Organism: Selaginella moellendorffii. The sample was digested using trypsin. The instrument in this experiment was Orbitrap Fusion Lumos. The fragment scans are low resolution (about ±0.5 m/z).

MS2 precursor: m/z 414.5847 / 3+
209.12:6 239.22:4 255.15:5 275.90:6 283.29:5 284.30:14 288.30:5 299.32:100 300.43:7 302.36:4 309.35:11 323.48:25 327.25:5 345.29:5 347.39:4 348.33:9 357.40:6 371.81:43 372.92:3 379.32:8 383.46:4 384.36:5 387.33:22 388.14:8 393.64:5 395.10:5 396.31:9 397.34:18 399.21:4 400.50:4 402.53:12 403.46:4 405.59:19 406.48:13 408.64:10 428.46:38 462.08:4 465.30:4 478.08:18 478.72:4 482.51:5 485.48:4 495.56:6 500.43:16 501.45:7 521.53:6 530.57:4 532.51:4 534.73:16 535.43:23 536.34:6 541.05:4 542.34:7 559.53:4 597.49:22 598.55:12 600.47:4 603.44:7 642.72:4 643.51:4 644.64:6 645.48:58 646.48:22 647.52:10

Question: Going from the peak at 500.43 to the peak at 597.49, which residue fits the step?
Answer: It works out to 97.06, which fits proline (P) (residue mass 97.05).

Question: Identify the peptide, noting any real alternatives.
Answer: YRPDLPLVLR
Confidence: firm

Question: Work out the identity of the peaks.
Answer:
m/z 288.30: y2
m/z 299.32: y5^2+
m/z 323.48: b5^2+
m/z 371.81: b6^2+
m/z 387.33: y3
m/z 388.14: y3 iso1
m/z 408.64: p-18^3+
m/z 428.46: b7^2+
m/z 478.08: b8^2+
m/z 500.43: y4
m/z 501.45: y4 iso1
m/z 534.73: b9^2+
m/z 597.49: y5
m/z 645.48: b5
m/z 646.48: b5 iso1